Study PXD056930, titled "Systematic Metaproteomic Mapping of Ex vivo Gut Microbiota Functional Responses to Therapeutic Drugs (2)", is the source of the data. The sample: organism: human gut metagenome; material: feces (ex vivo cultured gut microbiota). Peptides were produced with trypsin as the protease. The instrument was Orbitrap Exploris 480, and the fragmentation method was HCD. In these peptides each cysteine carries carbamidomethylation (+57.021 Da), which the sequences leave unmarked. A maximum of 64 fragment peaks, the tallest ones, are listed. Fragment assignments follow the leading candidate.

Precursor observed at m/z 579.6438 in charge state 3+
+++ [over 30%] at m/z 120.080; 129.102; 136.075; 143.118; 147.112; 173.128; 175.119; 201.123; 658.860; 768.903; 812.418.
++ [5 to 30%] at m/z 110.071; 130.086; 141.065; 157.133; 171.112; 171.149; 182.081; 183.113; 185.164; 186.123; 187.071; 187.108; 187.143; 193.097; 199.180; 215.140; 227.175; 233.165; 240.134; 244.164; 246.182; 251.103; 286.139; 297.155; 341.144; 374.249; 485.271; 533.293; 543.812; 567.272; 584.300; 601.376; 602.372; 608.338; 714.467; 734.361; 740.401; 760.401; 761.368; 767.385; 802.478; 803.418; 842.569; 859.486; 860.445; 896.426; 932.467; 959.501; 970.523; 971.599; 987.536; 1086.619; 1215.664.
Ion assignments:
| m/z | ion |
|---|---|
| 175.119 | y1 |
| 374.249 | y3 |
| 601.376 | y5 |
| 714.467 | y6 |
| 971.599 | y8 |
| 1086.619 | y9 |
| 543.812 | y9^2+ |
| 1215.664 | y10 |
| 608.338 | y10^2+ |
| 658.860 | y11^2+ |
| 768.903 | y13^2+ |
| 812.418 | y14^2+ |
| 201.123 | b2 |
| 803.418 | y14-H2O^2+ |
| 183.113 | b2-H2O |
| 240.134 | b3-H2O |
| 173.128 | a2 |
| 485.271 | int EKLN |
| 136.075 | imm. Y |
Top hit: LSGYTEDEKLNIAKR
Conf.: 0.99
Modifications: none | Molecular formula: C75H125N21O26 | Monoisotopic mass: 1735.9105 Da | Mass error: -0.5 ppm | Backbone bonds with an ion: 10 of 14 | Order taken from the database: G3-Y4, E8-K9, N11-I12, A13-K14